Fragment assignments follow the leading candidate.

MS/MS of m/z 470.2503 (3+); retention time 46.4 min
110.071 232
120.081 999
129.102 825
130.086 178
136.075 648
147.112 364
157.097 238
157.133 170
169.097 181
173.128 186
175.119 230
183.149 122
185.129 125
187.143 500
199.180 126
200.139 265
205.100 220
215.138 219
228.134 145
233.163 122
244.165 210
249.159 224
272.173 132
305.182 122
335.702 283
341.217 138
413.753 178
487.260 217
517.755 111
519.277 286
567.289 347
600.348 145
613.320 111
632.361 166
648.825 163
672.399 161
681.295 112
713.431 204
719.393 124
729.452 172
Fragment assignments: 147.11 -> y1 +K, 305.18 -> y3 +AS, 519.28 -> y5 +DV, 632.36 -> y6 +L, 719.39 -> y7 +S, 129.10 -> y1-H2O, 130.09 -> y1-NH3, 517.76 -> y10-H2O++, 120.08 -> imm. F
Proposed sequence: IKDGEFSLDVASK - 90%
Mass error: +3.2 ppm | Bond coverage: 5 of 12 | Neutral mass: 1407.729 Da
Apparently also in the isolation window: NLIIPGGTR, 2+, precursor 470.78. Ions: 175.12 -> y1, 228.13 -> b2, 341.22 -> b3, 487.26 -> y5, 600.35 -> y6, 713.43 -> y7

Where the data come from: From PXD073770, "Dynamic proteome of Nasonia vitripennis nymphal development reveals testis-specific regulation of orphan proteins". The sample was obtained from Nasonia vitripennis. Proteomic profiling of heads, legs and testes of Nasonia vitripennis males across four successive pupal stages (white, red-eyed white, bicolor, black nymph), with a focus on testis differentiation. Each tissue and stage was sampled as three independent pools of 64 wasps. Proteins were proteolysed with trypsin. Instrument used: Q Exactive HF.